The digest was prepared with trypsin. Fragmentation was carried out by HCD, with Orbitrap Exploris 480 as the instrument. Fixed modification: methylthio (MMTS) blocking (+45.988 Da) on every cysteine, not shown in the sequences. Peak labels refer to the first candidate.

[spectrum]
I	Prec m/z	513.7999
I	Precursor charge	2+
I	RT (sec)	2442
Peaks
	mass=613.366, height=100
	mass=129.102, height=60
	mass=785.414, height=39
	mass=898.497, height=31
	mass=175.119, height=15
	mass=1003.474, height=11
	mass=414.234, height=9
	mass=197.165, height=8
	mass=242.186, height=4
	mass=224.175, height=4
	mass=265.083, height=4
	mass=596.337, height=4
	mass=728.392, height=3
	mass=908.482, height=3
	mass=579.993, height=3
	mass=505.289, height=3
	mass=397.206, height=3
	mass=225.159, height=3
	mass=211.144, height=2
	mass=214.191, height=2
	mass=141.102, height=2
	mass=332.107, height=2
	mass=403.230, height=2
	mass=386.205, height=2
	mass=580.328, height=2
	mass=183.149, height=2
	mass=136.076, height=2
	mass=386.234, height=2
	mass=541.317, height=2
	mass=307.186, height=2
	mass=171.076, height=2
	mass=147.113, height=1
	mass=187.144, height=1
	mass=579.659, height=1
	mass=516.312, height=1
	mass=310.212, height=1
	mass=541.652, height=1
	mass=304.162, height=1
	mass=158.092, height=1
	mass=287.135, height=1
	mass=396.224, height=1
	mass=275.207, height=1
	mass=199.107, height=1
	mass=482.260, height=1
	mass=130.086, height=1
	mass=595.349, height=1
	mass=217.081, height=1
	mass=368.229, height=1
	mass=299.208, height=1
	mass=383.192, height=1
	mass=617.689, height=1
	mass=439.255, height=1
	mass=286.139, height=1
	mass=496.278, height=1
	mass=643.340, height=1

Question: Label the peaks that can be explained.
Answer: {"175.119": "y1 +R", "304.162": "y2 +E", "403.230": "y3 +V", "516.312": "y4 +I", "613.366": "y5 +P", "307.186": "y5++", "728.392": "y6 +D", "785.414": "y7 +G", "898.497": "y8 +L", "242.186": "b2 +KL", "299.208": "b3 +G", "414.234": "b4 +D", "158.092": "y1-NH3", "287.135": "y2-NH3", "386.205": "y3-NH3", "595.349": "y5-H2O", "596.337": "y5-NH3", "224.175": "b2-H2O", "225.159": "b2-NH3", "396.224": "b4-H2O", "397.206": "b4-NH3", "199.107": "b4-NH3++", "214.191": "a2", "505.289": "precursor-NH3++", "183.149": "PI-CO internal", "211.144": "PI internal", "286.139": "LGD internal", "310.212": "PIV internal", "383.192": "LGDP internal", "439.255": "PIVE internal"}

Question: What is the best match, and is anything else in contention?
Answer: KLGDPIVER
Est. probability: 99%

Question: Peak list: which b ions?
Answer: b2, b3 and b4.